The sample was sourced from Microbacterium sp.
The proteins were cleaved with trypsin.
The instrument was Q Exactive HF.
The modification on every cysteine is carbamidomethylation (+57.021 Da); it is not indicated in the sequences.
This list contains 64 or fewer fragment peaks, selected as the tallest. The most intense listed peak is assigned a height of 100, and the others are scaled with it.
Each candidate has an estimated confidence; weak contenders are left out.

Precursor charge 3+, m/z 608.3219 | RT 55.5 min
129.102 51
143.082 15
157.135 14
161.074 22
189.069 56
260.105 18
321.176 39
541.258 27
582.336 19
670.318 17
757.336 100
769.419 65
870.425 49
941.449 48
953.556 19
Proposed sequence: LKAGNGEVIAISEGYSSK
Match probability: 90%
Other candidates: none in contention
Mods: none
Formula: C79H131N21O28
Share of listed intensity explained: 74%
Backbone bonds with an ion: 7 of 17
Observed mass: 1821.944 Da
Fragment annotation: {"321.176": "y3", "541.258": "y5", "670.318": "y6", "757.336": "y7", "870.425": "y8", "941.449": "y9", "769.419": "b8", "953.556": "b10", "129.102": "y1-H2O"}